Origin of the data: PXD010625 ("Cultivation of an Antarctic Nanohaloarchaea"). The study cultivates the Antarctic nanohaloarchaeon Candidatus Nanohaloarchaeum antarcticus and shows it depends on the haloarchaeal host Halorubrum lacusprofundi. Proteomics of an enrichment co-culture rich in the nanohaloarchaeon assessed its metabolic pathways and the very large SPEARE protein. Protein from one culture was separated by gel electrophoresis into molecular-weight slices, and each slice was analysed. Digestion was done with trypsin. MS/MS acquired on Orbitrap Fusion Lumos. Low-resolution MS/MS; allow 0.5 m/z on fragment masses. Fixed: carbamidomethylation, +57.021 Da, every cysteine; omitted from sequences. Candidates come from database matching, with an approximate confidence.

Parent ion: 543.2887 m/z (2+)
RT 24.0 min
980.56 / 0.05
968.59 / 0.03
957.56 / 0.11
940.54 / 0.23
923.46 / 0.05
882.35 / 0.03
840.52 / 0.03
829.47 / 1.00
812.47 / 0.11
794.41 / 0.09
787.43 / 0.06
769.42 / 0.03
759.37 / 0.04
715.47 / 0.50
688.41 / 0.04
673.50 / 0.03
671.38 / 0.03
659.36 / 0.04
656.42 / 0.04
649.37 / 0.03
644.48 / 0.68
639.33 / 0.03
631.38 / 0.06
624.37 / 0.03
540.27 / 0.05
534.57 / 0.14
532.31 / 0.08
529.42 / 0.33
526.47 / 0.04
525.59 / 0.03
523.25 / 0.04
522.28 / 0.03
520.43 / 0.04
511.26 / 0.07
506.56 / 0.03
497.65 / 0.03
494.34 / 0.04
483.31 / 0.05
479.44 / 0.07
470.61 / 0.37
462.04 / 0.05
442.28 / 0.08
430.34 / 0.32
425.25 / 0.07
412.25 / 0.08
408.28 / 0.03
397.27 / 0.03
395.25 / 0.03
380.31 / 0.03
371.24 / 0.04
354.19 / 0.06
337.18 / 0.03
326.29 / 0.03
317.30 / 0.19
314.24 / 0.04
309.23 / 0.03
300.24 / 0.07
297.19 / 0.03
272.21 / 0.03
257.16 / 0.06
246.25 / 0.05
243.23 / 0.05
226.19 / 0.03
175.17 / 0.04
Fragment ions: {"175.17": "y1+", "246.25": "y2+", "317.30": "y3+", "430.34": "y4+", "529.42": "y5+", "644.48": "y6+", "715.47": "y7+", "829.47": "y8+", "957.56": "y9+", "257.16": "b3+", "371.24": "b4+", "442.28": "b5+", "656.42": "b7+", "769.42": "b8+", "840.52": "b9+", "300.24": "y3-NH3+", "412.25": "y4-H2O+", "940.54": "y9-NH3+", "354.19": "b4-NH3+", "425.25": "b5-NH3+", "540.27": "b6-NH3+", "639.33": "b7-NH3+", "812.47": "y8-NH3+ or a9+", "534.57": "prec-H2O++"}
Call: GAQNADVIAAR, 0.99
Elemental formula: C44H76N16O16 | Calculated monoisotopic mass: 1084.5625 Da | Precursor error: +0.3 ppm | Intensity explained: 69% | Bonds covered: 9 of 10 | Order not fixed by the main ion series: G1-A2